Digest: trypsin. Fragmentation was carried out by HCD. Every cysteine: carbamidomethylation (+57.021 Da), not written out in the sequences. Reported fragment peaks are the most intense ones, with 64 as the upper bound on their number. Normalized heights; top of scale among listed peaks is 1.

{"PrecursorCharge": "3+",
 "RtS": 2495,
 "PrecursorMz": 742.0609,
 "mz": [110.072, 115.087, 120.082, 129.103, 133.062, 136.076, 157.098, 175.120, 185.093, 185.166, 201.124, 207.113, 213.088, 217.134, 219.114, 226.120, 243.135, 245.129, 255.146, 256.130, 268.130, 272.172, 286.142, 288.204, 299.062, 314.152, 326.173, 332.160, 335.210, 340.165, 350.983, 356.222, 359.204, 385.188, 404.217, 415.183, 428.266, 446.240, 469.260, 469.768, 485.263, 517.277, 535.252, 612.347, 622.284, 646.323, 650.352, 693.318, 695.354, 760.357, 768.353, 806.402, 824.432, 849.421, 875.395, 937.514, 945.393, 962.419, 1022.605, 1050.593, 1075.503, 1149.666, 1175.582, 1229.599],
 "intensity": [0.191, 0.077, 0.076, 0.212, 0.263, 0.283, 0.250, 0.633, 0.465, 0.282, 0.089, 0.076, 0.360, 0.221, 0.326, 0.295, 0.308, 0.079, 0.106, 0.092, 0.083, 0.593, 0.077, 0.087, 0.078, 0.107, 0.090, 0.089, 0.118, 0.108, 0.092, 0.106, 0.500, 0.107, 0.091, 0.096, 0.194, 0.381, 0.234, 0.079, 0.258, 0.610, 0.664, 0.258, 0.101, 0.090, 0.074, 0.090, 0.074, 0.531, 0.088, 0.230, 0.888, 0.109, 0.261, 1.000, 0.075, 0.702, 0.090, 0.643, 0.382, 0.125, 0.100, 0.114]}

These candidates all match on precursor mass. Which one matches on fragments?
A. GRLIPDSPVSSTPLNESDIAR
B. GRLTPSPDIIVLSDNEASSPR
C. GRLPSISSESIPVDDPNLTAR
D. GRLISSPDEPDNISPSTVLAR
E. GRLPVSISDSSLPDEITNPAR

The answer is GRLTPSPDIIVLSDNEASSPR, option B. How many b and y ions match? 1 for A, 17 for B, 1 for C, 2 for D and 1 for E.

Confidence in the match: 99%
Interpreted peaks:
175.120	y1
272.172	y2
359.204	y3
446.240	y4
517.277	y5
646.323	y6
760.357	y7
875.395	y8
962.419	y9
1075.503	y10
428.266	b4
612.347	b6
824.432	b8
937.514	b9
469.260	b9++
1050.593	b10
1149.666	b11
255.146	y2-NH3
945.393	y9-NH3
1022.605	a10
157.098	int PS-CO
185.093	int PS
201.124	int LS
213.088	int PD
268.130	int TPS-H2O
286.142	int TPS
326.173	int PDI